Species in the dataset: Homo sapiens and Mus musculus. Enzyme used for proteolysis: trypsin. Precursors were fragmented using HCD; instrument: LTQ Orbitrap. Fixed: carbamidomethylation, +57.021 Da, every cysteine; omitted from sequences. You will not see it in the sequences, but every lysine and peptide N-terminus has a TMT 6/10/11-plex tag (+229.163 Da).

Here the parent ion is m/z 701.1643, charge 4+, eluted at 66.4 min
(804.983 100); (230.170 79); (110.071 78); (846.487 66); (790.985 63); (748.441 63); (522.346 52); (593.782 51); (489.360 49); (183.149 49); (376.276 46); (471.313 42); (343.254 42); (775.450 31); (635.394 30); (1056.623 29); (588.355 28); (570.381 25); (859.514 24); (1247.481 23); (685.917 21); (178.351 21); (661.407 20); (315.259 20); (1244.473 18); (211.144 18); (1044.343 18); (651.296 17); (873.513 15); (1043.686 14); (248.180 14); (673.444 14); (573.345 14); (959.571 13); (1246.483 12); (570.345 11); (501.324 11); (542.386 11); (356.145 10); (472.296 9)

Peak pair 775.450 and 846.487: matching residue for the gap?
The spacing of 71.037 matches alanine (A), whose residue mass is 71.037.

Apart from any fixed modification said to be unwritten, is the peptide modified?
Negative.

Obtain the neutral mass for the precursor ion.
2800.628 Da, where the mass equals 4 times (m/z − 1.00728).

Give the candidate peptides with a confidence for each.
{"IETIKPEEPLHPIANGDIK": "99%"}

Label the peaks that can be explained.
imm. H 110.071, internal PL-CO 183.149, internal PL 211.144, intact tag 230.170, a1 315.259, b1 343.254, internal PEE 356.145, y1 376.276, b2 472.296, y2 489.360, b5²⁺ 522.346, b3 573.345, b7²⁺ 635.394, y4 661.407, b9²⁺ 748.441, y5 775.450, b10²⁺ 804.983, y6 846.487, b11²⁺ 873.513, y7 959.571, b5 1043.686, y8 1056.623

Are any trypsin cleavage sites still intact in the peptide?
There are none.